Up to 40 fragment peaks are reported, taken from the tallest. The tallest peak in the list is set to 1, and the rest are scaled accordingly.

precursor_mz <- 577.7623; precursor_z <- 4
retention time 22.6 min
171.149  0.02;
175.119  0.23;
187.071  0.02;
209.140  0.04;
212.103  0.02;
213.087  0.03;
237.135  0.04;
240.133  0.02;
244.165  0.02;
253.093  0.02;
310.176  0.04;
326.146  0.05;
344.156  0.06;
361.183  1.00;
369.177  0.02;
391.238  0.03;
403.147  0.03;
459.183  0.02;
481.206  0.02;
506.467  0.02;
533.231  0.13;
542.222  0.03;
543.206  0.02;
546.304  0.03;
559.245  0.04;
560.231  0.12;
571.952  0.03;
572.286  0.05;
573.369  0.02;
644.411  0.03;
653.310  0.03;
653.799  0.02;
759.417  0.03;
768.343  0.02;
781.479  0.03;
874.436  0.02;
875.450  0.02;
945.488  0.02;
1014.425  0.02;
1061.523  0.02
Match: HVEDHC[Carbamidomethyl]HVHPDADGYRPPVA
Confidence in the match: fairly confident, 90%
Modifications: carbamidomethylation on C6
Error: -1.7 ppm
Intensity explained: 8%
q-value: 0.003
Termini: one end was not made by the enzyme
Order taken from the database: H1-V2, E3-D4, H5-V8, H9-D11, G14-A20
Assignments: a_2 (209.140), b_2 (237.135), b_4 (481.206), y_7 (759.417), y_8 (874.436), y_9 (945.488), b_8 (1014.425)

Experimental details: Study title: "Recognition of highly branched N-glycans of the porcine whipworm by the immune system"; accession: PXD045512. Taxon: Trichuris suis. Proteolysis was carried out with trypsin. Measured on Q Exactive.